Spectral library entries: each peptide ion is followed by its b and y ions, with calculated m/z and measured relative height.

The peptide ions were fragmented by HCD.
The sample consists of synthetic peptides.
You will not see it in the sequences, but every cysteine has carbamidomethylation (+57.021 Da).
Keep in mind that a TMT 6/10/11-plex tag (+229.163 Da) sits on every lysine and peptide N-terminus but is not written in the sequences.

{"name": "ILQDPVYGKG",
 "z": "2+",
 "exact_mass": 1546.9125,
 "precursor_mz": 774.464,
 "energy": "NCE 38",
 "peak_mz": [343.254, 433.297, 456.338, 490.319, 584.397, 653.382, 699.424, 736.948, 752.450, 796.477, 849.503, 895.545, 964.530, 1058.608, 1092.589, 1205.673],
 "height": [680, 100, 340, 330, 200, 340, 960, 30, 90, 30, 1000, 70, 120, 40, 80, 100],
 "label": ["b1", "y2", "b2", "y3", "b3", "y4", "b4", "b9++", "y5", "b5", "y6", "b6", "y7", "b7", "y8", "y9"]}

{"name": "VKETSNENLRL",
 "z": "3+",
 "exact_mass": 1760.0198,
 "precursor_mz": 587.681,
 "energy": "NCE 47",
 "peak_mz": [132.102, 288.203, 329.239, 343.752, 401.287, 408.273, 458.797, 502.313, 515.330, 559.335, 623.856, 644.373, 680.877, 716.901, 737.419, 758.416, 845.448, 946.495, 1075.538, 1117.662],
 "height": [110, 430, 640, 270, 200, 630, 390, 610, 410, 1000, 810, 130, 540, 130, 180, 120, 150, 230, 100, 40],
 "label": ["y1", "y2", "b1", "b2++", "y3", "b3++", "b4++", "b5++", "y4", "b6++", "b7++", "y5", "b8++", "y10++", "b9++", "y6", "y7", "y8", "y9", "b6"]}

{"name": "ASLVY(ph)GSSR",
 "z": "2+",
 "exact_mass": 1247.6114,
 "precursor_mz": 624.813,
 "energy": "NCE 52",
 "peak_mz": [175.119, 262.151, 301.207, 349.183, 388.239, 406.204, 501.323, 600.392, 649.234, 748.303, 843.422, 900.443, 948.419],
 "height": [840, 210, 480, 80, 1000, 130, 830, 300, 30, 30, 20, 10, 10],
 "label": ["y1", "y2", "b1", "y3", "b2", "y4", "b3", "b4", "y5", "y6", "b5", "b6", "y8"]}

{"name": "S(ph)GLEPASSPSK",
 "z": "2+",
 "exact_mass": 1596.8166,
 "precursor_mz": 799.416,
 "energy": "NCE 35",
 "peak_mz": [376.276, 397.169, 403.234, 451.761, 454.190, 463.308, 560.361, 567.274, 647.393, 696.317, 734.425, 805.462, 902.514, 1031.557, 1144.641, 1201.663],
 "height": [330, 210, 20, 40, 30, 80, 770, 140, 330, 390, 250, 90, 1000, 140, 30, 100],
 "label": ["y1", "b1", "y6++", "y7++", "b2", "y2", "y3", "b3", "y4", "b4", "y5", "y6", "y7", "y8", "y9", "y10"]}

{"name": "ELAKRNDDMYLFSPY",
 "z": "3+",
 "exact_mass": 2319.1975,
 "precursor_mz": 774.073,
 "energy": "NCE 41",
 "peak_mz": [182.081, 279.134, 359.213, 366.166, 450.800, 472.297, 528.850, 543.334, 585.872, 643.385, 700.899, 766.419, 847.950, 904.492],
 "height": [60, 1000, 100, 70, 20, 40, 20, 20, 20, 140, 430, 110, 130, 40],
 "label": ["y1", "y2", "b1", "y3", "b4++", "b2", "b5++", "b3", "b6++", "b7++", "b8++", "b9++", "b10++", "b11++"]}